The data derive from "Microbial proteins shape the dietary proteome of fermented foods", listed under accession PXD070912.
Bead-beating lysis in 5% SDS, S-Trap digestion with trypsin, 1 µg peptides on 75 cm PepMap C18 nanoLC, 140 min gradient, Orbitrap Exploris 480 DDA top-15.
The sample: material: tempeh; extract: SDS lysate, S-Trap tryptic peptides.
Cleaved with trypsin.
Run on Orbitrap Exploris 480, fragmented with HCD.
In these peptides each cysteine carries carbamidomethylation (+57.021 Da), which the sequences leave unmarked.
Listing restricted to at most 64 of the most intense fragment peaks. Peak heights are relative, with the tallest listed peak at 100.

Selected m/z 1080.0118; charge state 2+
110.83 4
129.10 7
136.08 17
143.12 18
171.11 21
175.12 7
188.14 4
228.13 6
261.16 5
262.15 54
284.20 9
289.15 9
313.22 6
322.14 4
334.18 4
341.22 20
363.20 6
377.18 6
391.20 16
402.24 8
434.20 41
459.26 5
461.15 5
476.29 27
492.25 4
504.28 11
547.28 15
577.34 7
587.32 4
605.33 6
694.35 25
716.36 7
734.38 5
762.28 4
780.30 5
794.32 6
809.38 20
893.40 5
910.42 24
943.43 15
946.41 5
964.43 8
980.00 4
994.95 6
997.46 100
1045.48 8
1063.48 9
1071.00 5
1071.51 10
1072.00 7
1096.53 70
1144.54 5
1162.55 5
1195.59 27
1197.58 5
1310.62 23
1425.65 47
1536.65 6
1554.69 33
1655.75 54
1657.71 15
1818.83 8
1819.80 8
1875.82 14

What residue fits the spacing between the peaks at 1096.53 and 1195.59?
The interval measures 99.06 and matches valine (V), residue mass 99.07.

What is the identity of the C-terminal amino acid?
Arginine, symbol R.

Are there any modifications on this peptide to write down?
The answer is no.

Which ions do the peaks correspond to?
136.08: imm. Y, 143.12: a2, 171.11: b2, 175.12: y1, 261.16: int FI, 262.15: y2, 284.20: b3, 313.22: a4, 322.14: int GYT, 334.18: int LGY, 341.22: b4, 377.18: y3, 434.20: y4, 461.15: int TEDD, 476.29: a5, 504.28: b5, 547.28: y5, 577.34: a6, 587.32: b6-H2O, 605.33: b6, 694.35: y6, 716.36: b7-H2O, 809.38: y7, 893.40: y8-NH3, 910.42: y8, 946.41: b9-H2O, 964.43: b9, 994.95: y18++, 997.46: y9, 1045.48: b10-H2O, 1071.00: precursor-H2O++, 1071.51: precursor-H2O++ 13C, 1096.53: y10, 1144.54: b11-H2O, 1195.59: y11, 1310.62: y12, 1425.65: y13, 1554.69: y14, 1655.75: y15, 1875.82: y17

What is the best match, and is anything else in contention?
GILGYTEDDVVSTDFIGDSR (high, 99%)

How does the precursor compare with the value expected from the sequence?
Calculation gives m/z 1080.0106, hence an error of +1.1 ppm.

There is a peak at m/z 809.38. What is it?
m/z 809.38: y7, the last 7 residues (DFIGDSR), charge 1+.

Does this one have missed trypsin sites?
None present.

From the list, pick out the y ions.
y1, y2, y3, y4, y5, y6, y7, y8, y9, y10, y11, y12, y13, y14, y15, y17 and y18.